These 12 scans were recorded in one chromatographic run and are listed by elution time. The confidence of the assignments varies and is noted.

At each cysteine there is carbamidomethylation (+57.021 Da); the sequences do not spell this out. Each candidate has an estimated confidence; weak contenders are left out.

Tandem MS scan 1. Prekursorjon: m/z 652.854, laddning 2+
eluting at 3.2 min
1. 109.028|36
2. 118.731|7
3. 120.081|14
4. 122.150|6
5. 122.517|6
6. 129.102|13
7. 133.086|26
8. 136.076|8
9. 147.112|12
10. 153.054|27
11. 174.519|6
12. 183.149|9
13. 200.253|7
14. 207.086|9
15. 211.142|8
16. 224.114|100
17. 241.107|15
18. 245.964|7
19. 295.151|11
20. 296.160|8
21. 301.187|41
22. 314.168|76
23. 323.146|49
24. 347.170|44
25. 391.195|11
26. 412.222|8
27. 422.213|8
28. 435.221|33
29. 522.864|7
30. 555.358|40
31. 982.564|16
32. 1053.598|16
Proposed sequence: no reliable match

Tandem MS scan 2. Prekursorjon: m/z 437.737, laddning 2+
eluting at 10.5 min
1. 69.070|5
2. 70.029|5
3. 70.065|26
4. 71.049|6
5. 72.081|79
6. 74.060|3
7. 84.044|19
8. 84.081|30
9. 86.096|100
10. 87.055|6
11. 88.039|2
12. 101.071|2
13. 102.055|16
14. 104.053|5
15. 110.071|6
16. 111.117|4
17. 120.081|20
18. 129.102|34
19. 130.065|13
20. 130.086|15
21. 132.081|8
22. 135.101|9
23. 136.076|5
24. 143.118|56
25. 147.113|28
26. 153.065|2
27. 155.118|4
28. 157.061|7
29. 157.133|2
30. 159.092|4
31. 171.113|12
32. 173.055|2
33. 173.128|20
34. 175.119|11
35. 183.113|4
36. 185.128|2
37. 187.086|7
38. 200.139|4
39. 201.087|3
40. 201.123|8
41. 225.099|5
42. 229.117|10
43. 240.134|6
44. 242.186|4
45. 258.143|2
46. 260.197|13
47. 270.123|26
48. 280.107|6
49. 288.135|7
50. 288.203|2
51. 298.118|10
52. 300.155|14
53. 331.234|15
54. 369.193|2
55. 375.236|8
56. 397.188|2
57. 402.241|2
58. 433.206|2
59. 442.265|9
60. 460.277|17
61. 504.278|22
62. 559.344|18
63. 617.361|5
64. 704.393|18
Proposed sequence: EWVEALK
Confidence in the match: 0.95
Calculated monoisotopic mass: 873.4596 Da
Source protein: L-seryl-tRNA(Sec) selenium transferase (selA, A0AAE7P966)
Explained peaks: V immonium = 72.08; E-18 immonium = 84.04; K-17 immonium = 84.08; L/I immonium = 86.10; a_1 = 102.06; y_1-18 = 129.10; y_1-17 = 130.09; y_1 = 147.11; internal AL-28 = 157.13; W immonium = 159.09; internal AL = 185.13; internal EA = 201.09; internal VE-28 = 201.12; internal VE = 229.12; y_2-18 = 242.19; y_2 = 260.20; a_2 = 288.14; b_2-18 = 298.12; internal VEA = 300.16; y_3 = 331.23; b_3-18 = 397.19; y_4-18 = 442.27; y_4 = 460.28; y_5 = 559.34

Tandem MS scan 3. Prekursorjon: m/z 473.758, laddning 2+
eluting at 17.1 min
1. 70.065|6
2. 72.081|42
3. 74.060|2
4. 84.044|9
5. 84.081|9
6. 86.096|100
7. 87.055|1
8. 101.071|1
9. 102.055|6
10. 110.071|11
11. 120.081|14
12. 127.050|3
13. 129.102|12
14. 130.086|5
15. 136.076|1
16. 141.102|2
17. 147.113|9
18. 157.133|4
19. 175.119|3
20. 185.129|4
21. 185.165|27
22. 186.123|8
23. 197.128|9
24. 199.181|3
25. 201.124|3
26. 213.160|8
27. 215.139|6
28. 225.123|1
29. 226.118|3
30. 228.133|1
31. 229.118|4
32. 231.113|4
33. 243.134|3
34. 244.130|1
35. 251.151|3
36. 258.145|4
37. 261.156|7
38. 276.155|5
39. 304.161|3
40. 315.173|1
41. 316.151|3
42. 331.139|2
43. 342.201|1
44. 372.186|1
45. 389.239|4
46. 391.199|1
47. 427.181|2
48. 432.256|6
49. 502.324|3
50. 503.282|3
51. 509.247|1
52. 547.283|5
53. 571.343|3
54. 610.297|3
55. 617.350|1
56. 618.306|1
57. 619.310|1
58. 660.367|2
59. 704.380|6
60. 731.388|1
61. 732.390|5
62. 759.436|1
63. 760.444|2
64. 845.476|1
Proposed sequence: ELSDLIEK
Confidence in the match: 0.95
Calculated monoisotopic mass: 945.5019 Da
Explained peaks: E-18 immonium = 84.04; K-17 immonium = 84.08; L/I immonium = 86.10; a_1 = 102.06; y_1-18 = 129.10; y_1-17 = 130.09; y_1 = 147.11; a_2 = 215.14; b_2-18 = 225.12; b_2 = 243.13; y_2-18 = 258.15; y_2 = 276.16; internal LSD = 316.15; internal DLI = 342.20; y_3 = 389.24; b_4-18 = 427.18; y_4 = 502.32; y_5 = 617.35; y_6 = 704.38

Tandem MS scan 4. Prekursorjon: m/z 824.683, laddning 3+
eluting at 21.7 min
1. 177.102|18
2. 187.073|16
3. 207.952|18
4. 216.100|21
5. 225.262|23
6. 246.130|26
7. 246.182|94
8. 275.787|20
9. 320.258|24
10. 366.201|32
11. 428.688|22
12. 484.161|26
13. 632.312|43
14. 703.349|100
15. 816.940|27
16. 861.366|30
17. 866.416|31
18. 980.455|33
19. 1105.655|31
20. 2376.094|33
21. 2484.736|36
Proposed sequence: unknown

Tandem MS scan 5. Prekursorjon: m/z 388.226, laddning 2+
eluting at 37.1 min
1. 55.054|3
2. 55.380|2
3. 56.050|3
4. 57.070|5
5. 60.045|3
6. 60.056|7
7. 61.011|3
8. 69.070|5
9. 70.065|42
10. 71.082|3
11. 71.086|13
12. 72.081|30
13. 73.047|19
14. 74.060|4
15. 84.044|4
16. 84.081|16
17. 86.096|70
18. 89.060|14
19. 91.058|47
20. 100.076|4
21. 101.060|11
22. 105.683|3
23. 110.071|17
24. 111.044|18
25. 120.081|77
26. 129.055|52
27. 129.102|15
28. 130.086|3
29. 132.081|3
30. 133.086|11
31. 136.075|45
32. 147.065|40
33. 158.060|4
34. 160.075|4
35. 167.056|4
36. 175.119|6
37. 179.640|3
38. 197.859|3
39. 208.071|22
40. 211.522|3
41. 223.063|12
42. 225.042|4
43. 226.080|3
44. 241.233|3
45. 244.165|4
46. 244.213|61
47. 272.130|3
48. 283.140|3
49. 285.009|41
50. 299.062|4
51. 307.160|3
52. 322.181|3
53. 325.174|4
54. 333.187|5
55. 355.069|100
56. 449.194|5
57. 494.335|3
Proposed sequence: no reliable match

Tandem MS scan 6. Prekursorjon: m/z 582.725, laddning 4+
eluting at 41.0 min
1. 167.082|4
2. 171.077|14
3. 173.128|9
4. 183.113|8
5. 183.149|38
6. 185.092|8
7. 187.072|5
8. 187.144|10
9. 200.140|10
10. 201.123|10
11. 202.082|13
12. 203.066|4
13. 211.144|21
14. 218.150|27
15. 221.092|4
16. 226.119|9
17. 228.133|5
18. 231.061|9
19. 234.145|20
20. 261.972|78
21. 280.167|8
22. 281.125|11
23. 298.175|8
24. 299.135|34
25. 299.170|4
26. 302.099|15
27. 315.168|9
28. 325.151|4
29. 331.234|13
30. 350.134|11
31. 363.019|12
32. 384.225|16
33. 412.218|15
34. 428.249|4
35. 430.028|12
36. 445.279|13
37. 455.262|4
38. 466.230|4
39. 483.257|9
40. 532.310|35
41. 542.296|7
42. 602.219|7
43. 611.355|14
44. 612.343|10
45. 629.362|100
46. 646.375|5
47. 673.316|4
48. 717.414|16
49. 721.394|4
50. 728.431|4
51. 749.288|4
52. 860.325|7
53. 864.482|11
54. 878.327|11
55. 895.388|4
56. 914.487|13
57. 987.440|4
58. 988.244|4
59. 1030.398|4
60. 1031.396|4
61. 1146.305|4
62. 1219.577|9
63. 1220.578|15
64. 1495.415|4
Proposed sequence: unassigned

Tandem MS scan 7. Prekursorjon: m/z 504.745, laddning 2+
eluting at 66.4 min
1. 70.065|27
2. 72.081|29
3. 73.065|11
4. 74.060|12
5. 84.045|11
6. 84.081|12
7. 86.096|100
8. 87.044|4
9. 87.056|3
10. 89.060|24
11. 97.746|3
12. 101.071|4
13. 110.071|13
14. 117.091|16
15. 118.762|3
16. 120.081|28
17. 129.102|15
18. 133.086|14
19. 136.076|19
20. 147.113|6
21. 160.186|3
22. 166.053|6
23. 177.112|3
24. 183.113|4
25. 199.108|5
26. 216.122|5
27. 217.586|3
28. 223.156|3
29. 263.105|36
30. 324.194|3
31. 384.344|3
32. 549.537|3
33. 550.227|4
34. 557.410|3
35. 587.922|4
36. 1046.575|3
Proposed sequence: unidentified

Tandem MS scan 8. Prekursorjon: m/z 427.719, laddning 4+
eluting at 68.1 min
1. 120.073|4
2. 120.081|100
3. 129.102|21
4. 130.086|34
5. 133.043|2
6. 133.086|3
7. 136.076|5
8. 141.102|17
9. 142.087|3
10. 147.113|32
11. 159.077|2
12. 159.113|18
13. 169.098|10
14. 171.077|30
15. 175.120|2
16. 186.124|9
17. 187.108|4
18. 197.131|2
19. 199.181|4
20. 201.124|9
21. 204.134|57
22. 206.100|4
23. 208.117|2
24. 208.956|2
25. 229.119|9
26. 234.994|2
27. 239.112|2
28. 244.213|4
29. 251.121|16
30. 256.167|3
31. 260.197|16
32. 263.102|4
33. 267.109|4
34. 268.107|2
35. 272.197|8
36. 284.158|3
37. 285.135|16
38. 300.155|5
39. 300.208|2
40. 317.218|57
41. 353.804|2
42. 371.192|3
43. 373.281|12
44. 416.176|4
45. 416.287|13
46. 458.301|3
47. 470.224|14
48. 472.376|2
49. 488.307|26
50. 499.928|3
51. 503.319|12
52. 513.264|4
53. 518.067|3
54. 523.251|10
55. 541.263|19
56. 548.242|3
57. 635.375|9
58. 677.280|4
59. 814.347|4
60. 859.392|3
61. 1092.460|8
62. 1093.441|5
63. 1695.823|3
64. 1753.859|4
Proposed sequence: no peptide assigned

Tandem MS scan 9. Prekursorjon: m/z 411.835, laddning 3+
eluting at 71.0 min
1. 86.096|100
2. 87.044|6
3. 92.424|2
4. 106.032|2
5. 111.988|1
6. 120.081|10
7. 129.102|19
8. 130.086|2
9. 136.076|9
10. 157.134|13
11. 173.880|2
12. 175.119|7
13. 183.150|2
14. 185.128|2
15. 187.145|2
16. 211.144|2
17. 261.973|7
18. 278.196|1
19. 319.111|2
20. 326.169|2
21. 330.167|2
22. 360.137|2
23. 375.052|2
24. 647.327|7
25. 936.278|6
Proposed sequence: no reliable match

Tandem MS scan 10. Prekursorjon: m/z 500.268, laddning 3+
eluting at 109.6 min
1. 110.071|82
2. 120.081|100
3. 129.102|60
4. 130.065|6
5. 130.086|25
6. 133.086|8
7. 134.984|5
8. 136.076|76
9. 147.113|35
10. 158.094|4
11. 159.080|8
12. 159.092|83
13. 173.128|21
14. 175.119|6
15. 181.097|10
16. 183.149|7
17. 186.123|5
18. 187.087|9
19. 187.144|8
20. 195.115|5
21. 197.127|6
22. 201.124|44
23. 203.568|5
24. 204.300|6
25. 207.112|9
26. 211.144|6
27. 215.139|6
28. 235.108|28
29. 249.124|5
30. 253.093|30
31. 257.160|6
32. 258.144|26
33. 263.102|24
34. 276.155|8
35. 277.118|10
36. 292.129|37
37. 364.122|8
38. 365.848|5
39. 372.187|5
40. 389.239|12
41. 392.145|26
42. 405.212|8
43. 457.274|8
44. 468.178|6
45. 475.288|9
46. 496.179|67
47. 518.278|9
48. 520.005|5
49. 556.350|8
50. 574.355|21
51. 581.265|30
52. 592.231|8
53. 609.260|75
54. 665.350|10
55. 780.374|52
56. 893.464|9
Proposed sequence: unidentified
Some peaks fit a peptide that may have been co-isolated: HDENLLDFELEK/3 at m/z 501.24, with y_1 = 147.11; b_2 = 253.09; y_2 = 276.16; y_3 = 389.24; b_4 = 496.18; b_5 = 609.26; y_5 = 665.35; y_6 = 780.37; y_7 = 893.46

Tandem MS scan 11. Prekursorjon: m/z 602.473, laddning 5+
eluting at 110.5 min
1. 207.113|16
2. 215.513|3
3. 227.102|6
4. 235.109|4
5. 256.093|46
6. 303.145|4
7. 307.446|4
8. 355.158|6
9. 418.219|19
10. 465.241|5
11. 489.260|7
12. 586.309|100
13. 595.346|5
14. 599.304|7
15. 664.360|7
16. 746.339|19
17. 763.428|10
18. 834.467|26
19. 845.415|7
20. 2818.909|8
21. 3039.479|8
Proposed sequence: unknown

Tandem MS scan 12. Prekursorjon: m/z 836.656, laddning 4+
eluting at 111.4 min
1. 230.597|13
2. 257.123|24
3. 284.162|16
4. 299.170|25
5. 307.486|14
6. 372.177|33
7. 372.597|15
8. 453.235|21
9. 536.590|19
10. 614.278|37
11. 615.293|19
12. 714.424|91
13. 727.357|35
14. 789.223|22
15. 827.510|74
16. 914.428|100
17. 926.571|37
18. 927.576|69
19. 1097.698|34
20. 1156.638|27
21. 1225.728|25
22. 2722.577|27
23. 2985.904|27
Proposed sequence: not identified

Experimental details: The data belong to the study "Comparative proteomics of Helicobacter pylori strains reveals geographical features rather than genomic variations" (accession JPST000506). The study profiles the whole proteomes of 7 Helicobacter pylori strains by LC-MS/MS. It searches the data against a non-redundant tryptic peptide database built from 52 sequenced H. pylori genomes, so that strains without a sequenced genome can also be analysed. Strains are clustered by proteome profile and compared with genome-based clustering, and phosphorylation sites are identified. Conditions of this sample: organism: Helicobacter pylori. Cleaved with trypsin.